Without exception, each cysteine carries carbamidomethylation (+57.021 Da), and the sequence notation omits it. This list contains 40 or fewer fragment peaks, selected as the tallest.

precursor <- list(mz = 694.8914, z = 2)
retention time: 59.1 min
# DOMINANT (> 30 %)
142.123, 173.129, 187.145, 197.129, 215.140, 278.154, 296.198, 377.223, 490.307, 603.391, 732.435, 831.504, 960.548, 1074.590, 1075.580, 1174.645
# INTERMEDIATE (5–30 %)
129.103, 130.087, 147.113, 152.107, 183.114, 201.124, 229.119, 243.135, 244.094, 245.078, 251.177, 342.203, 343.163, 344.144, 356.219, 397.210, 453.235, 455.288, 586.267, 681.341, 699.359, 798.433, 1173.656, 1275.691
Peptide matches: {"ITVN[Deamidated]EVELLVMK": "99%"}
Mods: deamidation on N4
Formula: C62H109N13O20S
Theoretical neutral mass: 1387.7633 Da
Precursor error: +3.6 ppm
Matched intensity: 80%
Source protein: 26S proteasome non-ATPase regulatory subunit 13 (PSMD13, Q9UNM6)
Protein positions: 302-313
Species: Homo sapiens
Order taken from the database: none
Annotated peaks: 129.103 -> y1-H2O, 130.087 -> y1-NH3, 147.113 -> y1, 173.129 -> TV-CO internal, 183.114 -> TV-H2O internal, 187.145 -> a2, 197.129 -> b2-H2O, 201.124 -> TV internal, 215.140 -> b2, 229.119 -> EV internal, 243.135 -> EL internal, 245.078 -> N[Deamidated]E internal, 278.154 -> y2, 296.198 -> b3-H2O, 342.203 -> VEL internal, 344.144 -> VN[Deamidated]E internal, 356.219 -> ELL internal, 377.223 -> y3, 455.288 -> VELL internal, 490.307 -> y4, 603.391 -> y5, 732.435 -> y6, 831.504 -> y7, 960.548 -> y8, 1075.580 -> y9, 1174.645 -> y10, 1275.691 -> y11

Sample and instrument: Sample from Homo sapiens. Proteolysis was carried out with trypsin. Precursor fragmentation: HCD.